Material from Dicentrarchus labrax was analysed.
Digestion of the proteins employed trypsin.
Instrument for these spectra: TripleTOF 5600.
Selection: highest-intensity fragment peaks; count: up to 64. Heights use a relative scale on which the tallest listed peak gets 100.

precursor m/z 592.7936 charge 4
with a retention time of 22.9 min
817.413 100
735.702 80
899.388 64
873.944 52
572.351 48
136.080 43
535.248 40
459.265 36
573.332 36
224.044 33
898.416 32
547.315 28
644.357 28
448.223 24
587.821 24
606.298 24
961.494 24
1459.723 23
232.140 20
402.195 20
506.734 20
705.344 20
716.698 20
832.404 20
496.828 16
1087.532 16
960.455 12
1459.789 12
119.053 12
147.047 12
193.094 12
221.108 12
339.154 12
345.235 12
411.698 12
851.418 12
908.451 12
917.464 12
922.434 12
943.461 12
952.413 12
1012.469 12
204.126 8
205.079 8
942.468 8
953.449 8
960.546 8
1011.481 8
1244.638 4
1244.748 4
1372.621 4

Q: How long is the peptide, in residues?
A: 22 amino acid residues.

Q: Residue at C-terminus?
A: Arginine, i.e. R.

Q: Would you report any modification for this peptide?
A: None.

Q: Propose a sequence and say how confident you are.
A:
1. YGYTHLSSGDLLRAEVASGSER, 99%

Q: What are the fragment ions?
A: y4 = 448.223, y5 = 535.248, y7 = 705.344, y11²⁺ = 587.821, y12²⁺ = 644.357, y14 = 1459.723, y16²⁺ = 817.413, y17²⁺ = 873.944, y18²⁺ = 942.468, y20³⁺ = 716.698, y21³⁺ = 735.702, b7²⁺ = 411.698, b15²⁺ = 832.404, b17²⁺ = 917.464, b17-H2O²⁺ = 908.451, a2 = 193.094